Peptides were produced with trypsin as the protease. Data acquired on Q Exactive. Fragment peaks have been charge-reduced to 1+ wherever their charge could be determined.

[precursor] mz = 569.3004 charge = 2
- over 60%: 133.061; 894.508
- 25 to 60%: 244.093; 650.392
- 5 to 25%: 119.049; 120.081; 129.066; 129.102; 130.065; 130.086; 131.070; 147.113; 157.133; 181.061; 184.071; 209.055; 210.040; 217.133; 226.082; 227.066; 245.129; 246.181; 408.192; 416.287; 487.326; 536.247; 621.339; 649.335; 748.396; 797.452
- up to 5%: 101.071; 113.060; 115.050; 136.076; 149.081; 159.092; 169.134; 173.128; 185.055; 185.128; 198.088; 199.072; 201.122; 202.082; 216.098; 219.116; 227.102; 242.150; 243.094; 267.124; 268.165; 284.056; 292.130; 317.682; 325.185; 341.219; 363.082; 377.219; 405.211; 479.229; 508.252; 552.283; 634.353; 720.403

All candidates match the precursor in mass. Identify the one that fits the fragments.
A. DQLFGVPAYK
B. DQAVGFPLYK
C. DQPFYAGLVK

Answer: C
b and y ions with a match: 5 for A, 3 for B and 8 for C.

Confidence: 99%
Fragment assignments:
894.508  y8+
244.093  b2+
650.392  y6+
797.452  y7+
227.066  b2-NH3+
217.133  int. PF-CO
147.113  y1+
245.129  int. PF
649.335  int. PFYAGL
487.326  y5+
408.192  int. PFY
120.081  immonium F
536.247  int. QPFY
129.102  y1-H2O+
416.287  y4+
226.082  b2-H2O+
129.066  int. AG
246.181  y2+
130.086  y1-NH3+
405.211  int. YAGL
216.098  a2+
479.229  int. PFYA
136.076  immonium Y
292.130  int. YAG
242.150  int. AGL
341.219  int. AGLV
101.071  immonium Q